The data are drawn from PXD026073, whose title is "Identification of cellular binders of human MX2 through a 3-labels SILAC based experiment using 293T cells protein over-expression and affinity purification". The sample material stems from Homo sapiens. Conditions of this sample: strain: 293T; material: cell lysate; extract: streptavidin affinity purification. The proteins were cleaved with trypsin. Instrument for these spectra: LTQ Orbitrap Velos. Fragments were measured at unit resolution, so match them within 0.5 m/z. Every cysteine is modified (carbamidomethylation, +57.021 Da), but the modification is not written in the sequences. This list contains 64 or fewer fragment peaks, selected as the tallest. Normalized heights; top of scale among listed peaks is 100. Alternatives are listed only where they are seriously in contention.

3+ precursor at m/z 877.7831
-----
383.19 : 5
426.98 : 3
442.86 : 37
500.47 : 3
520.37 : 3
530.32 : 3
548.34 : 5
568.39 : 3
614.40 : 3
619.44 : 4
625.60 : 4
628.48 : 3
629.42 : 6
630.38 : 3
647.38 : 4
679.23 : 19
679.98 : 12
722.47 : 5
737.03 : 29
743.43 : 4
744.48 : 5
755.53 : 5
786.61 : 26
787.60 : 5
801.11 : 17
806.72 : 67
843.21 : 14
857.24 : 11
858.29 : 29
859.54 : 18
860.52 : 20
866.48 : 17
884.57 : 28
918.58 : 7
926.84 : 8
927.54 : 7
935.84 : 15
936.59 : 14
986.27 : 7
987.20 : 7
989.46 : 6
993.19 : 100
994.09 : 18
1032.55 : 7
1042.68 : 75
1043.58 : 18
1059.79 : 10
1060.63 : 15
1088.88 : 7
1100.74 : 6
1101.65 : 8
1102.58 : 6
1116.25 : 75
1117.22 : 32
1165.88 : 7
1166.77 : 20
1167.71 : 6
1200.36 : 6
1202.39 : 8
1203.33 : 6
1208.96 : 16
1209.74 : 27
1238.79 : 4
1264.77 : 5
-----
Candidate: LTWFVNEGLVDGWDDPR(+6)FPTVR(+6)
Probability: 0.99
Mods: a heavy SILAC label on R17 and a heavy SILAC label on R22; Chemical formula: C110[13C]12H175N31O34; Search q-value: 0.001; Precursor neutral mass: 2630.327 Da; Order taken from the database: L1-T2, E7-G8, G12-D14, P16-R22
What each peak is: 383.19 (b3-H2O+), 442.86 (y7++), 500.47 (y8++), 530.32 (b4-H2O+), 548.34 (b4+), 647.38 (b5+), 679.23 (y11++), 737.03 (y12++), 743.43 (b6-H2O+), 786.61 (y13++), 806.72 (y20+++), 843.21 (y14++), 866.48 (y7-H2O+), 884.57 (y7+), 935.84 (y16++), 993.19 (y17++), 1042.68 (y18++), 1060.63 (b9+), 1116.25 (y19++), 1208.96 (y20++)